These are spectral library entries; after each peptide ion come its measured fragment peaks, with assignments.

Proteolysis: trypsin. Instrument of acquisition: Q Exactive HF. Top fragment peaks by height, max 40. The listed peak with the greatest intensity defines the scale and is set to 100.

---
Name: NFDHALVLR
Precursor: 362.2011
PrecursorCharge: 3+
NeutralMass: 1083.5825
mz_array: [86.097, 87.056, 91.055, 110.071, 120.081, 129.102, 130.065, 156.113, 157.133, 158.092, 175.087, 175.119, 185.164, 200.070, 209.103, 213.160, 217.097, 225.097, 234.123, 236.066, 253.093, 253.139, 271.176, 288.202, 299.150, 324.130, 327.143, 354.729, 387.271, 403.236, 412.242, 438.141, 455.166, 480.151, 500.354, 509.177, 526.203, 540.291, 551.187, 571.391]
intensity_array: [100, 31, 11, 54, 41, 9, 6, 8, 20, 10, 22, 64, 7, 8, 9, 7, 6, 10, 9, 9, 28, 6, 17, 84, 6, 10, 10, 16, 60, 7, 19, 10, 15, 27, 29, 10, 16, 12, 21, 44]
annotation: ["L/I immonium", "a1", null, "H immonium", "F immonium", null, null, null, null, "y1-NH3", null, "y1", "internal-LV-CO", null, "internal-HA", "internal-LV", null, "internal-DH-CO", "a2", null, "internal-DH", null, "y2-NH3", "y2", null, "internal-DHA", null, "y6²⁺", "y3", "y7-H2O²⁺", "y7²⁺", null, null, null, "y4", null, null, null, null, "y5"]
Certainty: 99%

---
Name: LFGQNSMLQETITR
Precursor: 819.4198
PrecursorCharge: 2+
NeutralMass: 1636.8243
mz_array: [120.081, 129.102, 136.075, 147.113, 159.091, 175.119, 186.087, 201.122, 203.102, 213.087, 218.150, 231.097, 233.165, 261.158, 276.166, 290.132, 314.134, 322.154, 342.129, 362.138, 408.153, 430.229, 441.198, 473.284, 490.301, 619.342, 743.355, 747.400, 846.448, 856.441, 860.482, 927.471, 932.495, 991.522, 1074.520, 1078.555, 1090.539, 1192.597, 1287.613, 1377.672]
intensity_array: [84, 36, 85, 30, 63, 47, 18, 19, 26, 27, 32, 92, 73, 30, 20, 19, 18, 29, 25, 20, 22, 76, 20, 21, 26, 27, 100, 43, 20, 25, 61, 20, 19, 40, 20, 41, 21, 51, 18, 39]
annotation: ["F immonium", null, null, null, null, "y1", null, null, null, null, null, null, "a2", "b2", "y2", null, null, null, null, null, null, null, null, null, "y4", "y5", null, "y6", null, null, "y7", null, null, "y8", null, "y9", null, "y10", null, "y12"]
Certainty: 99%